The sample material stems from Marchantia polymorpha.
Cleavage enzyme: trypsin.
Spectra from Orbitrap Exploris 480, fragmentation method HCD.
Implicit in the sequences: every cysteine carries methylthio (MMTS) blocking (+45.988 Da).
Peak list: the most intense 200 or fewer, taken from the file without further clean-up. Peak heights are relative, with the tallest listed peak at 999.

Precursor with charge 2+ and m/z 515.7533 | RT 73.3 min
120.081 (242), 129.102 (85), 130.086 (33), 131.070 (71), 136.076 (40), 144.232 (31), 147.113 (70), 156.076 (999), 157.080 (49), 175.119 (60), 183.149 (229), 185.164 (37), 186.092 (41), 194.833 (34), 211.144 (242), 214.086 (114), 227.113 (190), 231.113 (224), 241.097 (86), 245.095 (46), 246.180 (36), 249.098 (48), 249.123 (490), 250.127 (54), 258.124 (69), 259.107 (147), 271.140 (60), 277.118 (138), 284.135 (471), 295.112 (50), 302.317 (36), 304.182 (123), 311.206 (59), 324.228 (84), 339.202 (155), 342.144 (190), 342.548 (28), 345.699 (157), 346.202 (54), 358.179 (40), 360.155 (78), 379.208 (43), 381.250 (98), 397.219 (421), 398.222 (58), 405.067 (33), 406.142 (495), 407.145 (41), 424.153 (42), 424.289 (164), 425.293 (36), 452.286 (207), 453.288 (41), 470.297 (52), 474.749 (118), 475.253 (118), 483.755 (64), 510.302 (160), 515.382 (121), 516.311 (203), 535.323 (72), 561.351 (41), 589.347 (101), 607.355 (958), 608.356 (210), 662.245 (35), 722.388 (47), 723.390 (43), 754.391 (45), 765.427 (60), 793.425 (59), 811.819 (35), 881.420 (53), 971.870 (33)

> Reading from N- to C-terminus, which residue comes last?
Histidine (H)

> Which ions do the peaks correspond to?
156.076 y1 +H, 227.113 y2 +A, 284.135 y3 +G, 397.219 y4 +L, 510.302 y5 +L, 607.355 y6 +P, 304.182 y6^2, 754.391 y7 +M[Oxidation], 277.118 b2 +EF, 424.153 b3 +M[Oxidation], 379.208 y4-H2O, 259.107 b2-H2O, 360.155 b3-CH4SO, 406.142 b3-H2O, 249.123 a2, 483.755 parent-CH4SO^2, 183.149 PL-CO internal, 211.144 PL internal, 245.095 M[Oxidation]P internal, 295.112 FM[Oxidation] internal, 324.228 PLL internal, 358.179 M[Oxidation]PL internal, 381.250 PLLG internal, 452.286 PLLGA internal, 120.081 immonium F, 157.080 y1 isotope, 250.127 a2 isotope, 398.222 y4 isotope, 407.145 b3-H2O isotope, 453.288 PLLGA internal isotope, 608.356 y6 isotope

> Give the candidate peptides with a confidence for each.
EFM[Oxidation]PLLGAH
Conf.: secure, 99%

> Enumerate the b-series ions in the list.
b2 and b3.

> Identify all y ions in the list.
y1, y2, y3, y4, y5, y6 and y7.

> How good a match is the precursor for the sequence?
m/z calculated: 515.7550. Resulting error: -3.2 ppm.